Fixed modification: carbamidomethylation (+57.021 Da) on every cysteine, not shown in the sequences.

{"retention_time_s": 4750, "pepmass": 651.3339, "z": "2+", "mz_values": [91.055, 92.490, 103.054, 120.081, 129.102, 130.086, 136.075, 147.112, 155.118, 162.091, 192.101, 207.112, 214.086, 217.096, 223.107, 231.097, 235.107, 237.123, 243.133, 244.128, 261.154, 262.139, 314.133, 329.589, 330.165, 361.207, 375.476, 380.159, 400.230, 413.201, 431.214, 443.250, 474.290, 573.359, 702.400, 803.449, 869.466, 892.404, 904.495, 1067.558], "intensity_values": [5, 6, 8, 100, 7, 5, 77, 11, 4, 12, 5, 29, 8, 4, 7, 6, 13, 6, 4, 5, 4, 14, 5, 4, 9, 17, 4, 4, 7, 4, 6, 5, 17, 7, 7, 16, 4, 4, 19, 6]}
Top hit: FSYTTEVLVDK (0.99)
Molecular formula: C60H92N12O20; Error: -1.4 ppm; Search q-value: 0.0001; From protein: Microsomal triglyceride transfer protein (MTTP, A0A671WSL7); Protein positions: 26-36; Taxon: Sparus aurata; Measured neutral mass: 1300.653 Da
Ion assignments: 147.112 y_1+ | 262.139 y_2+ | 361.207 y_3+ | 474.290 y_4+ | 573.359 y_5+ | 702.400 y_6+ | 803.449 y_7+ | 904.495 y_8+ | 1067.558 y_9+ | 235.107 b_2+ | 129.102 y_1-H2O+ | 130.086 y_1-NH3+ | 244.128 y_2-H2O+ | 217.096 b_2-H2O+ | 380.159 b_3-H2O+ | 207.112 a_2+ | 231.097 internal-TE | 330.165 internal-TEV | 431.214 internal-TTEV | 443.250 internal-TEVL | 120.081 immonium F | 136.075 immonium Y

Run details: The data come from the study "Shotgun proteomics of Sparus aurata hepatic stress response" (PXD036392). The sample was prepared from Sparus aurata. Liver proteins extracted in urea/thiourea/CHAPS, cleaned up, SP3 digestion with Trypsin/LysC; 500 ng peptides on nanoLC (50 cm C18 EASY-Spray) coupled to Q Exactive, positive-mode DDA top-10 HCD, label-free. For digestion, trypsin was used. The spectra were recorded on Q Exactive.